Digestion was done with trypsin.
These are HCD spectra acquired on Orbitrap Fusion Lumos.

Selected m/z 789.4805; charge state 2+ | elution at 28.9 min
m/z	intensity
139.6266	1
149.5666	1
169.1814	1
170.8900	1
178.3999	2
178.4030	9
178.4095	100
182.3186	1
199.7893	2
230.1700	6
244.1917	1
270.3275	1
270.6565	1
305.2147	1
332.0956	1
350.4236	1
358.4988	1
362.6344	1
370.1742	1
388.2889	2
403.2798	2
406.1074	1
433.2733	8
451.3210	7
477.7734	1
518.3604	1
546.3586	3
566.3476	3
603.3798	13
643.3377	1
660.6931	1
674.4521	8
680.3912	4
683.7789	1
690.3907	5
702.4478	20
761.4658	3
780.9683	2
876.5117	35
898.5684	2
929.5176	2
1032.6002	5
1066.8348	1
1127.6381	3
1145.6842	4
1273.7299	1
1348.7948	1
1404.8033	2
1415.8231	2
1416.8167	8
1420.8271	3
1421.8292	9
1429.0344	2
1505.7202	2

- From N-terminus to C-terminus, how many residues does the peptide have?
  A total of 9 residues.

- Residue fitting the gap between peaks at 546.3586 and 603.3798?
  For a gap of 57.0212, the match is glycine (G), with residue mass 57.0215.

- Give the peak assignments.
  876.5117 (y5) | 702.4478 (b4) | 603.3798 (b3) | 433.2733 (b1) | 674.4521 (a4) | 451.3210 (y1) | 1032.6002 (y7) | 680.3912 (y3) | 1145.6842 (y8) | 546.3586 (b2) | 566.3476 (y2) | 1127.6381 (b8) | 898.5684 (b6) | 780.9683 (p-17^2) | 518.3604 (a2) | 305.2147 (intact tag)

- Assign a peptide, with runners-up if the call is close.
  [TMTpro]-QLGVPVNDK[TMTpro], probability 99%

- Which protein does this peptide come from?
  26S proteasome non-ATPase regulatory subunit 10 (PSMD10, O75832), residues 61 to 69.

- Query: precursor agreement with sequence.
  The theoretical m/z is 789.4790, which gives an error of +1.9 ppm.

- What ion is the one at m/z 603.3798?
  m/z 603.3798: b3, the first 3 residues (QLG), charge 1+.